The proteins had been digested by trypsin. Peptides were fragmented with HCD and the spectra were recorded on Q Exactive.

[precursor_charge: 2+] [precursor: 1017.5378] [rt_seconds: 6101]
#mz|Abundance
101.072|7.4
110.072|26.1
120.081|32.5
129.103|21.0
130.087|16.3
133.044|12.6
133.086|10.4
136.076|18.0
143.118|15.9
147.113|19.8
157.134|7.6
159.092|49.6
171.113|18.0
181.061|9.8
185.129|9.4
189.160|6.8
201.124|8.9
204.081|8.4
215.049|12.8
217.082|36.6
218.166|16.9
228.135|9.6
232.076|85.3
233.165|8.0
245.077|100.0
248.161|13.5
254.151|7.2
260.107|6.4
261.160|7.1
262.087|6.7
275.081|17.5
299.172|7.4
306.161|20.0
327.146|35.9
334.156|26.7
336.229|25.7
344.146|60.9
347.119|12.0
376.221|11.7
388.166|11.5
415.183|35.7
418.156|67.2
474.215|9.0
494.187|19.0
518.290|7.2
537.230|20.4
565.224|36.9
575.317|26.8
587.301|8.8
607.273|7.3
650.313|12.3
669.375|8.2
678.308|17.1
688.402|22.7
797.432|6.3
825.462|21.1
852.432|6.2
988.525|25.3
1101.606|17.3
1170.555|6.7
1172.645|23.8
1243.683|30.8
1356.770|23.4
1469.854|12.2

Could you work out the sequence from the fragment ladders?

The uncharged mass of the precursor at m/z 1017.5378 (2+) is 2033.061 Da.

For the y series, read from the C-terminus and start from water plus a proton (19.018):
y1 147.113: +128.095 = K
y2 248.161: +101.048 = T
y(n) 376.221: +128.060 = a mass that would fit Q, or A + G
y(n) 518.290: +142.069 = maybe A + A
y(n) 575.317: +57.027 = G
y(n) 688.402: +113.085 = L/I
y(n) 825.462: +137.060 = H
y(n) 988.525: +163.063 = Y
y(n) 1101.606: +113.081 = L/I
y(n) 1172.645: +71.039 = A
y(n) 1243.683: +71.038 = A
y(n) 1356.770: +113.087 = L/I
y(n) 1469.854: +113.084 = L/I
Last y ion to whole peptide (MH+): 564.21 = an unassigned stretch

b series | from N-terminus | start H+ (1.007):
b2 232.076: +231.069 = a mass that would fit A + C(+57.02)
b3 418.156: +186.080 = W
b4 565.224: +147.068 = F
b5 678.308: +113.084 = L/I

These steps get as far as <gap 231.069>WFLLAALYHLG<gap 142.069><gap 128.060>TK, leaving the gaps open. Any L could be I.

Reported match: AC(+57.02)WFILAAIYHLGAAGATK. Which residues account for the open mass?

AC(+57.02) weighs 231.068, for the gap of 231.069.
AA weighs 142.074, for the gap of 142.069.
GA weighs 128.059, for the gap of 128.060.
Peptide mass: 2033.056 Da (calculated).

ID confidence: 0.99
Labelled peaks: H immonium (110.072), F immonium (120.081), y1-H2O (129.103), y1-NH3 (130.087), C(cam) immonium (133.044), Y immonium (136.076), int LG-CO (143.118), y1 (147.113), int LA-CO (157.134), W immonium (159.092), int LG (171.113), int LA (185.129), a2 (204.081), b2 (232.076), int FI-CO (233.165), y2 (248.161), int FI (261.160), int WF-CO (306.161), int WF (334.156), int C(+57.02)W (347.119), y4 (376.221), b3 (418.156), int C(+57.02)WF (494.187), y6 (518.290), a4 (537.230), b4 (565.224), y7 (575.317), int C(+57.02)WFI (607.273), a5 (650.313), b5 (678.308), y8 (688.402), y9 (825.462), y10 (988.525), y11 (1101.606), y12 (1172.645), y13 (1243.683), y14 (1356.770), y15 (1469.854)